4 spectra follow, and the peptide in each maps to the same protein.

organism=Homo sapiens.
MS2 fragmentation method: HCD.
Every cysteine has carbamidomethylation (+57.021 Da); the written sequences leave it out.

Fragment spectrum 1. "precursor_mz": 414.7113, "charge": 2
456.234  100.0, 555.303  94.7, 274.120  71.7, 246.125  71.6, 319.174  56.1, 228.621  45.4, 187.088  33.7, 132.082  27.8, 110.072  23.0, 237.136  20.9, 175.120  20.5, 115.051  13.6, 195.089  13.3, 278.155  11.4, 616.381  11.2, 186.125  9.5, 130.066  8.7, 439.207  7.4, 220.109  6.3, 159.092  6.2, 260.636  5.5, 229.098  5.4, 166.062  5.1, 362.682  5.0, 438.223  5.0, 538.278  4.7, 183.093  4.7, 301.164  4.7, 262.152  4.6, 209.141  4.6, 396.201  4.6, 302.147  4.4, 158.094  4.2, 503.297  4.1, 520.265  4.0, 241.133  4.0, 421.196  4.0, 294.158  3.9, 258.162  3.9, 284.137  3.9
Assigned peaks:
y1	175.12
y2	262.15
y3	319.17
y4	456.23
y4²⁺	228.62
y5	555.30
y5²⁺	278.16
b2	274.12
b5²⁺	284.14
y1-NH3	158.09
y3-H2O	301.16
y3-NH3	302.15
y4-H2O	438.22
y4-NH3	439.21
y4-NH3²⁺	220.11
y5-NH3	538.28
y6-NH3²⁺	362.68
a2	246.13
HG internal	195.09
VH-CO internal	209.14
VH internal	237.14
VHG internal	294.16
immonium H	110.07
immonium W	159.09
Ranking:
#1 SWVHGSR [very high]

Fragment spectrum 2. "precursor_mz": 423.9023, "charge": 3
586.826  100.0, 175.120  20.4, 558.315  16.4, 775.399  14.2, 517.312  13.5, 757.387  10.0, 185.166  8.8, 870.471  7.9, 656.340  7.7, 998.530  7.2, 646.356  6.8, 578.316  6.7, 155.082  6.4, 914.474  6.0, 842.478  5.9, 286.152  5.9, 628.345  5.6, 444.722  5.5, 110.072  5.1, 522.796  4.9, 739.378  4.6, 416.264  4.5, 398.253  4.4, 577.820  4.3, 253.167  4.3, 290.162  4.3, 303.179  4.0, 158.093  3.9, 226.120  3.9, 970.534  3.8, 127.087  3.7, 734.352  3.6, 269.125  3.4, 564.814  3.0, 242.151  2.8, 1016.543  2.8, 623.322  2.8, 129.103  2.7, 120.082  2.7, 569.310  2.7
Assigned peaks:
y1	175.12
y2	303.18
y3	416.26
y4	517.31
y5	646.36
y6	775.40
y8²⁺	522.80
y9²⁺	558.32
y10²⁺	586.83
b2	155.08
b3	226.12
y1-NH3	158.09
y2-NH3	286.15
y3-H2O	398.25
y5-H2O	628.35
y6-H2O	757.39
y7-NH3	914.47
y10-H2O²⁺	577.82
y10-NH3²⁺	578.32
a2	127.09
LQ internal	242.15
Ranking:
#1 PGALREETLQR [very high]

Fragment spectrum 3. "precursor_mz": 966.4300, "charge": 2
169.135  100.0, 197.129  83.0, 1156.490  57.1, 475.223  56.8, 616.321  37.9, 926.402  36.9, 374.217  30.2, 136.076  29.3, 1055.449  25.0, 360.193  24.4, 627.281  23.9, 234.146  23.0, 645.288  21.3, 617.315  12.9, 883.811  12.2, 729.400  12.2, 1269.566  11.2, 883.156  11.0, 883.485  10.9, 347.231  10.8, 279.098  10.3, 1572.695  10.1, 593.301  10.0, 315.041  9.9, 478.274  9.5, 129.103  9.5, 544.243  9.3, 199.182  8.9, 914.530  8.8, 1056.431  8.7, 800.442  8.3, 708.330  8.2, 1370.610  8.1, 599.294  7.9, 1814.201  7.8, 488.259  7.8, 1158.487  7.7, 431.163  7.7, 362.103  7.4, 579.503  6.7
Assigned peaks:
y2	234.15
y3	347.23
y4	478.27
y5	593.30
y6	708.33
y8	926.40
y9	1055.45
y10	1156.49
y11	1269.57
y12	1370.61
y14	1572.70
b2	197.13
b3	360.19
b4	475.22
y1-H2O	129.10
b5-H2O	544.24
b6-H2O	645.29
a2	169.14
YD internal	279.10
MDD internal	362.10
immonium Y	136.08
Ranking:
#1 PVYDSTITESMDDMLSK [high]

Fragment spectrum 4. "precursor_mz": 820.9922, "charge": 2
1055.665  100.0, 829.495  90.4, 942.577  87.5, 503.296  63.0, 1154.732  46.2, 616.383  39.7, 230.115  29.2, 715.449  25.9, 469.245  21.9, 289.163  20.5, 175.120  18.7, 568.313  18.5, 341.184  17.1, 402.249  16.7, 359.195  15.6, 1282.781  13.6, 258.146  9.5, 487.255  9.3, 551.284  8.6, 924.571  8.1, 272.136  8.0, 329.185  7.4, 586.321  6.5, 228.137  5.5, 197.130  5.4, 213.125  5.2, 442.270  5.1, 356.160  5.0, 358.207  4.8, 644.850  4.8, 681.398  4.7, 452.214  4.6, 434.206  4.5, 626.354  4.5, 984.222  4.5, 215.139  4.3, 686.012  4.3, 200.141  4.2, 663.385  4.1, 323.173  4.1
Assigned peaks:
y1	175.12
y2	289.16
y3	402.25
y4	503.30
y5	616.38
y6	715.45
y7	829.50
y8	942.58
y9	1055.67
y10	1154.73
y11	1282.78
b3	258.15
b4	359.20
b5	487.26
b6	586.32
y2-NH3	272.14
y8-H2O	924.57
b4-H2O	341.18
b5-H2O	469.25
b6-H2O	568.31
b7-H2O	681.40
LT-H2O internal	197.13
QV-CO internal	200.14
LT internal	215.14
QV internal	228.14
TQ internal	230.12
TQV internal	329.19
LTQV internal	442.27
Ranking:
#1 SGLTQVLLNVLTLNR [very high]

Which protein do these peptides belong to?
Glutathione hydrolase 7 (GGT7, Q9UJ14).

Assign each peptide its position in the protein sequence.
PGALREETLQR (210-220), PVYDSTITESMDDMLSK (425-441), SGLTQVLLNVLTLNR (571-585), SWVHGSR (633-639).

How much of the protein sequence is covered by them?
Sequence coverage is 8% (50 of 662 residues).